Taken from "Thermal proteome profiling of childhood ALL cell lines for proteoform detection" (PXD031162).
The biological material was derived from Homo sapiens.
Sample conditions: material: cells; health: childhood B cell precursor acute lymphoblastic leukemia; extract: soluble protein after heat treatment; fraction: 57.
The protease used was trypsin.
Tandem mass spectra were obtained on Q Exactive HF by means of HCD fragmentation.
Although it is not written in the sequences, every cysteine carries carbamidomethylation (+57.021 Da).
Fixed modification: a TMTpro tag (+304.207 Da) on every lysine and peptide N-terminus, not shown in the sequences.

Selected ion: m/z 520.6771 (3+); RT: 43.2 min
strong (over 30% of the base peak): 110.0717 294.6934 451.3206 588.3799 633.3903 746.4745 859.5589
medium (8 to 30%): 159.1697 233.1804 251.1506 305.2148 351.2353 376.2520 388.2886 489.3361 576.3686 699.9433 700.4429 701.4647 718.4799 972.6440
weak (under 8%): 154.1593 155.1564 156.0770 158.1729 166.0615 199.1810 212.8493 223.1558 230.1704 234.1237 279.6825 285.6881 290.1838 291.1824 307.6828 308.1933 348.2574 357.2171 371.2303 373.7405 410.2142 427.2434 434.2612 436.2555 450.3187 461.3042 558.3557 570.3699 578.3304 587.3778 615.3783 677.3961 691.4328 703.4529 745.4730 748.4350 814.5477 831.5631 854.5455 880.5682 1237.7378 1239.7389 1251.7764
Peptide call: ALSGLLLHK
Conf.: 0.99
Precursor error: +2.5 ppm
Intensity explained: 79%
Bonds covered: 8 of 8
From protein: snRNA-activating protein complex subunit 4 (SNAPC4, Q5SXM2)
Residues: 1313-1321
Taxon: Homo sapiens
Fragment annotation: imm(H) (110.0717); internal-LH-CO (223.1558); internal-LH (251.1506); y2++ (294.6934); intact tag (305.2148); a1 (348.2574); y3++ (351.2353); internal-LSGL (371.2303); b1 (376.2520); y1 (451.3206); b2 (489.3361); b3-H2O (558.3557); y2-H2O (570.3699); b3 (576.3686); y2 (588.3799); b4-H2O (615.3783); b4 (633.3903); y3 (701.4647); a5 (718.4799); b5 (746.4745); y4 (814.5477); a6 (831.5631); b6 (859.5589); b7 (972.6440)